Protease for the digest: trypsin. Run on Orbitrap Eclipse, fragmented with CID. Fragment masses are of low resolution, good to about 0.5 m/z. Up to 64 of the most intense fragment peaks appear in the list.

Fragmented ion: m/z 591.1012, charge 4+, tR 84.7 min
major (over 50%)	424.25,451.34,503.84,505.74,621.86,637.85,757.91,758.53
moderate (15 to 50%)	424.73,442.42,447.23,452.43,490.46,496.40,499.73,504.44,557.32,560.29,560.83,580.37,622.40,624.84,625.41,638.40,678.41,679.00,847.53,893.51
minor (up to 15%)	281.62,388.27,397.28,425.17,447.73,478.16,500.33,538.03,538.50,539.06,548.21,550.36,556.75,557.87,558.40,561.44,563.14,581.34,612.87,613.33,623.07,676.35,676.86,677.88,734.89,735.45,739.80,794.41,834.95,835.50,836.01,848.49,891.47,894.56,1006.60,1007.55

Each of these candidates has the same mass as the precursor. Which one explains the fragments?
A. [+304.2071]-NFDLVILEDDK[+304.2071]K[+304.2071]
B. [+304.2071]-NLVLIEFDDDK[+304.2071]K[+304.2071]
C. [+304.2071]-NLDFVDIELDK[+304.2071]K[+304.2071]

The answer is A, [+304.2071]-NFDLVILEDDK[+304.2071]K[+304.2071]. Matches among the b and y ions: 12 for A, 4 for B and 10 for C.

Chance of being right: 99%
Assignments:
442.42 y2^2+
451.34 y1
452.43 y1 isotope
490.46 y7^3+
503.84 b6^2+
557.32 y4^2+
560.29 b7^2+
621.86 y5^2+
624.84 b8^2+
678.41 y6^2+
734.89 y7^2+
739.80 b10^2+
794.41 b4
893.51 b5
894.56 b5 isotope
1006.60 b6
1007.55 b6 isotope